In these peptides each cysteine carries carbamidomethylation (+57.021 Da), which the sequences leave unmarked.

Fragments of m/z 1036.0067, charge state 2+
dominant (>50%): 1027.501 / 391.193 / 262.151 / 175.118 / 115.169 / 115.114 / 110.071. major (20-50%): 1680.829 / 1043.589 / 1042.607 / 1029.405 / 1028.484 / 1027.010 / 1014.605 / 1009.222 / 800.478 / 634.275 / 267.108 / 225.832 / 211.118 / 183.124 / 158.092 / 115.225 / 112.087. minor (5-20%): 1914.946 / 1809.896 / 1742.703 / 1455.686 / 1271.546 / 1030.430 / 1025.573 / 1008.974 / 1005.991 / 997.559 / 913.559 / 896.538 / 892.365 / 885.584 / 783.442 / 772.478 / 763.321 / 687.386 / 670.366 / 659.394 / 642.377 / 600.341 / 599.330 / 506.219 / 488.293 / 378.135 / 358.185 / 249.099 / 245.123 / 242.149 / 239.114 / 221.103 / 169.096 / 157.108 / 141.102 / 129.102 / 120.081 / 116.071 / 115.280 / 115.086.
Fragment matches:
175.118 → y1+ +R
262.151 → y2+ +S
391.193 → y3+ +E
506.219 → y4+ +D
634.275 → y5+ +Q
763.321 → y6+ +E
892.365 → y7+ +E
1029.405 → y8+ +H
1271.546 → y10+ +LE
1455.686 → y12+ +AI
1914.946 → y16+
488.293 → b4+
687.386 → b6+ +QA
800.478 → b7+ +I
913.559 → b8+ +L
1042.607 → b9+ +E
1680.829 → b14+
1809.896 → b15+ +E
157.108 → y1-H2O+
158.092 → y1-NH3+
245.123 → y2-NH3+
211.118 → b2-NH3+
358.185 → b3-NH3+
599.330 → b5-NH3+
670.366 → b6-NH3+
783.442 → b7-NH3+
896.538 → b8-NH3+
1025.573 → b9-NH3+
659.394 → a6+
772.478 → a7+
1014.605 → a9+
1027.010 → p-H2O++
1027.501 → p-NH3++
239.114 → internal-EH-CO
242.149 → internal-LQ
249.099 → internal-EH-H2O
267.108 → internal-EH
110.071 → imm H
112.087 → imm R-NH3
120.081 → imm F
Shortlist:
* RAFLQAILEHEEQDESR	confident
Formula: C88H139N27O31
Share of listed intensity explained: 63%
Cleavages seen: 14 of 16
Protein match: SWI/SNF-related matrix-associated actin-dependent regulator of chromatin subfamily A member 4 (SMARCA4, P51532)
Protein positions: 1244-1260
Species: Homo sapiens
Precursor neutral mass: 2069.999 Da
Order taken from the database: A2-L4

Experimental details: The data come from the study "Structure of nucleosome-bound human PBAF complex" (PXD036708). Material from Homo sapiens was analysed. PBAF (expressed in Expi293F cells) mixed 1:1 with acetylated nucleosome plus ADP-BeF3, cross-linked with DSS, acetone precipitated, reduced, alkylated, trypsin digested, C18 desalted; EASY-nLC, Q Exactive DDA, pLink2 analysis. The enzyme used for digestion was trypsin. Fragment spectra were generated by HCD and measured on Q Exactive.